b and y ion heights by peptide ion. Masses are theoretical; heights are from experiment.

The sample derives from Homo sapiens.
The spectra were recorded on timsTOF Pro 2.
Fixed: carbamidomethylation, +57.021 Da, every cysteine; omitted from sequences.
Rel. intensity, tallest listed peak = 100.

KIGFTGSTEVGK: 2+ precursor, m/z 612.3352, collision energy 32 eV
204.134   15 y2+
242.186   33 b2+
303.203   21 y3+
432.245   24 y4+
446.276   60 b4+
533.293   57 y5+
547.324   33 b5+
604.345   50 b6+
620.325   17 y6+
677.346   17 y7+
691.377   18 b7+
778.394   62 y8+
921.468   20 b9+
925.463   8 y9+
982.484   100 y10+
1020.536   52 b10+
1077.557   26 b11+
1095.568   51 y11+

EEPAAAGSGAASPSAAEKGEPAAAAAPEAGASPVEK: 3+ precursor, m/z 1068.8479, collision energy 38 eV
427.182   62 b4+
498.219   45 b5+
559.309   36 y5+
626.278   94 b7+
687.367   13 y7+
713.310   75 b8+
718.873   52 y16++
770.332   68 b9+
841.369   31 b10+
912.406   60 b11+
984.500   24 y10+
999.438   48 b12+
1039.985   43 b24++
1055.537   12 y11+
1111.022   52 b26++
1147.069   100 y25++
1182.588   56 y26++
1183.523   48 b14+
1246.617   25 y28++
1290.133   54 y29++
1367.134   36 b32++
1436.738   15 y16+

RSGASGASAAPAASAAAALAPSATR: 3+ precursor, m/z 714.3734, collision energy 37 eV
408.702   42 b10++
457.228   59 b11++
492.746   45 b12++
528.265   55 b13++
531.289   94 y5+
571.781   18 b14++
587.290   27 b7+
602.326   62 y6+
607.300   38 b15++
642.818   68 b16++
663.362   34 y15++
674.322   30 b8+
678.337   43 b17++
715.410   75 y7+
745.359   20 b9+
770.397   53 b19++
786.447   36 y8+
816.396   100 b10+
857.484   64 y9+
928.521   52 y10+
984.486   7 b12+
999.558   44 y11+
1055.523   22 b13+
1157.627   37 y13+
1213.592   8 b15+
1284.629   39 b16+
1325.717   17 y15+

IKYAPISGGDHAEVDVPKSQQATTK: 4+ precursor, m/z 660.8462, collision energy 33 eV
242.186   41 b2+
349.208   68 y3+
382.201   87 y7++
405.250   65 b3+
446.248   57 y8++
476.287   33 b4+
494.775   45 y9++
544.309   66 y10++
548.304   32 y5+
570.296   62 b11++
573.340   15 b5+
605.814   42 b12++
651.357   84 y12++
670.336   43 b13++
676.362   31 y6+
715.878   80 y13++
763.394   89 y7+
773.456   34 b7+
777.383   100 b15++
819.926   49 y15++
830.477   45 b8+
877.439   48 y16++
891.489   37 y8+
934.461   64 y18++
977.977   64 y19++
988.542   36 y9+
1034.519   37 y20++
1083.045   57 y21++
1087.611   53 y10+
1111.066   50 b21++
1146.585   61 b22++
1202.638   10 y11+

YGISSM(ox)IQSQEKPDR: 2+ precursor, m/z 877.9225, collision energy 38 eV
334.176   89 b3+
387.199   35 y3+
515.294   83 y4+
772.395   91 y6+
859.427   100 y7+
896.418   71 b8+
987.485   61 y8+
1100.569   41 y9+
1368.646   32 b12+

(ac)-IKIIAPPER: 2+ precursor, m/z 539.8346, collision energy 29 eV
284.197   82 b2+
304.162   13 y2+
397.281   26 b3+
401.214   11 y3+
498.267   57 y4+
510.365   17 b4+
569.304   81 y5+
581.402   16 b5+
678.455   7 b6+
682.388   88 y6+
795.472   100 y7+

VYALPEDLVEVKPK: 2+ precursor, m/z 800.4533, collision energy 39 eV
244.166   12 y2+
263.139   41 b2+
334.176   100 b3+
372.261   35 y3+
447.260   35 b4+
471.329   42 y4+
544.313   21 b5+
600.372   5 y5+
673.356   11 b6+
699.440   25 y6+
788.383   34 b7+
812.524   5 y7+
901.467   19 b8+
927.551   27 y8+
1000.535   10 b9+
1056.594   21 y9+
1129.578   22 b10+
1153.646   100 y10+
1228.646   11 b11+
1266.730   23 y11+
1337.767   18 y12+

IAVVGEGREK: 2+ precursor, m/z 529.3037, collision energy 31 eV
284.197   13 b3+
440.287   2 b5+
489.278   8 y4+
618.321   7 y5+
675.342   100 y6+
774.410   76 y7+
782.452   3 b8+
873.479   32 y8+
911.495   2 b9+
944.516   16 y9+

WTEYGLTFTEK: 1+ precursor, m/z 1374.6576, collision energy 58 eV
524.271   61 y4+
580.240   37 b4+
625.319   100 y5+
738.403   26 y6+
750.346   18 b6+
795.425   73 y7+
851.393   51 b7+
958.488   60 y8+
998.462   55 b8+
1087.531   32 y9+
1228.552   38 b10+

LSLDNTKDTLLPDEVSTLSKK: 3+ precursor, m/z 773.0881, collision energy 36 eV
275.208   7 y2+
314.207   3 b3+
362.240   9 y3+
444.227   4 b8++
446.261   8 y8++
475.324   4 y4+
494.751   4 b9++
503.774   5 y9++
543.277   6 b5+
551.293   17 b10++
552.301   41 y10++
576.372   6 y5+
607.835   5 b11++
608.843   7 y11++
644.325   2 b6+
663.404   24 y6+
762.472   11 y7+
772.420   23 b7+
773.422   100 y14++
778.396   5 b14++
827.930   7 b15++
871.446   6 b16++
887.447   6 b8+
887.993   9 y16++
891.515   1 y8+
945.015   5 y17++
988.495   7 b9+
1002.528   9 y18++
1006.542   11 y9+
1059.070   12 y19++
1101.579   24 b10+
1102.586   14 y20++
1103.594   33 y10+
1214.663   16 b11+
1216.678   4 y11+
1329.762   5 y12+

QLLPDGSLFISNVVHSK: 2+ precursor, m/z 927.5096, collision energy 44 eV
242.150   45 b2+
355.234   100 b3+
371.204   34 y3+
683.383   29 y6+
770.416   65 y7+
824.451   84 b8+
883.500   14 y8+
971.520   58 b9+
1030.568   32 y9+
1084.604   13 b10+
1143.652   64 y10+
1171.636   13 b11+
1287.706   29 y12+
1402.733   29 y13+
1499.785   13 y14+

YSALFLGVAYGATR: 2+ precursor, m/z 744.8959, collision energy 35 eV
322.140   39 b3+
435.224   69 b4+
567.289   47 y5+
582.292   89 b5+
638.326   100 y6+
695.376   29 b6+
737.394   44 y7+
752.398   20 b7+
794.416   61 y8+
907.500   56 y9+
922.503   44 b9+
1054.568   22 y10+
1167.652   19 y11+
1238.689   25 y12+

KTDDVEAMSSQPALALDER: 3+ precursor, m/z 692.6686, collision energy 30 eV
302.158   1 y5++
304.162   6 y2+
344.661   1 b6++
345.177   2 b3+
358.701   3 y6++
380.180   4 b7++
394.219   1 y7++
419.188   5 y3+
442.745   25 y8++
445.700   2 b8++
460.204   2 b4+
489.216   8 b9++
506.775   2 y9++
532.273   8 y4+
532.732   3 b10++
550.291   2 y10++
559.272   6 b5+
593.807   2 y11++
596.761   8 b11++
603.310   24 y5+
645.288   5 b12++
659.327   1 y12++
680.806   6 b13++
688.315   10 b6+
694.846   1 y13++
716.394   20 y6+
737.348   3 b14++
759.352   22 b7+
759.367   2 y14++
772.867   4 b15++
787.431   11 y7+
829.409   2 b16++
866.415   1 y16++
884.484   100 y8+
886.922   1 b17++
890.392   14 b8+
951.443   1 b18++
977.424   8 b9+
1012.542   2 y9+
1064.456   6 b10+
1099.574   3 y10+
1186.606   1 y11+
1192.515   14 b11+
1289.568   1 b12+
1317.647   1 y12+
1360.605   2 b13+
1388.684   1 y13+

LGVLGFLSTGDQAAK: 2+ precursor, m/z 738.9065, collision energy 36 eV
270.181   42 b3+
383.265   19 b4+
417.246   22 y4+
440.287   30 b5+
532.273   13 y5+
587.355   71 b6+
589.294   35 y6+
690.342   28 y7+
700.439   12 b7+
777.374   54 y8+
787.471   12 b8+
888.519   28 b9+
890.458   93 y9+
945.540   28 b10+
1037.526   100 y10+
1060.567   22 b11+
1094.548   44 y11+
1188.626   12 b12+
1207.632   22 y12+
1330.700   5 b14+